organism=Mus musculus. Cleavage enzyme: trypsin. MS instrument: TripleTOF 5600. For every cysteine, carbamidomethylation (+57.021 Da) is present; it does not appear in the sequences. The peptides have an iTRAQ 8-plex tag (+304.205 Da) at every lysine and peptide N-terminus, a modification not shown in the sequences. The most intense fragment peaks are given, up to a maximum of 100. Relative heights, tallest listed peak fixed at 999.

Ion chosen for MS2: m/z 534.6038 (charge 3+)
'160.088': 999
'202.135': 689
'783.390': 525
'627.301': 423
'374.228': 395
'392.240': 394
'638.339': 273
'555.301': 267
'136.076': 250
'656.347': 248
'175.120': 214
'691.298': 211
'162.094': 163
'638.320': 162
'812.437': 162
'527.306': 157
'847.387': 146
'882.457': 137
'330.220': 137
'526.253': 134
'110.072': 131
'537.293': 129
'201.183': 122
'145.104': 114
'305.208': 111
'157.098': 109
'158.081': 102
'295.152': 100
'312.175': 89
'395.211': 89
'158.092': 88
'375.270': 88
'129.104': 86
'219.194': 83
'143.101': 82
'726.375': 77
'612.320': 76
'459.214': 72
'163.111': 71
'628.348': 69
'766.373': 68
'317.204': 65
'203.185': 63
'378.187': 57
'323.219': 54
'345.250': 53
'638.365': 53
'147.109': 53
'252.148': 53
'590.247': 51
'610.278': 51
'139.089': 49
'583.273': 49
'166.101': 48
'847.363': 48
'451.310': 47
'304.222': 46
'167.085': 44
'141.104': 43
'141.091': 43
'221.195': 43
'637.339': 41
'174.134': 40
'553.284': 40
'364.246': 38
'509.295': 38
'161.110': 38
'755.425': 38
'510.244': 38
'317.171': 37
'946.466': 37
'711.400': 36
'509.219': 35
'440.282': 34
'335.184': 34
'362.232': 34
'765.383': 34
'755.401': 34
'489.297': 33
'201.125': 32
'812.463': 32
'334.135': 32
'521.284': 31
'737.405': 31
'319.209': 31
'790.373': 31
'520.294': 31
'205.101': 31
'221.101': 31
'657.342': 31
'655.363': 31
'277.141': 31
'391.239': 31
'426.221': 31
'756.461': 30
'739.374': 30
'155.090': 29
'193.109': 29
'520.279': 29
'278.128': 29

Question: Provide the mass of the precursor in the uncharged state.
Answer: Result 1600.790 Da; calc: (m/z − 1.00728) × 3.

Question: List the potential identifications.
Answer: SYTVGVTMM(+15.99)HR
Chance of being right: 0.95
Also possible: SYTVGVTM(+15.99)MHR, 0.05

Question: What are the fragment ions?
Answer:
- 110.072: imm(H)
- 136.076: imm(Y)
- 158.092: y1-17
- 175.120: y1
- 295.152: y2-17
- 312.175: y2
- 364.246: a1
- 392.240: b1
- 395.211: y3-64
- 459.214: y3
- 526.253: y4-64
- 527.306: a2
- 537.293: b2-18
- 555.301: b2
- 590.247: y4
- 627.301: y5-64
- 638.339: b3-18
- 656.347: b3
- 691.298: y5
- 737.405: b4-18
- 755.425: b4
- 783.390: y7-64
- 790.373: y6
- 812.437: b5
- 847.387: y7
- 882.457: y8-64
- 946.466: y8

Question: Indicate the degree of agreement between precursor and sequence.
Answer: Computed m/z 534.6076, giving -7.0 ppm error.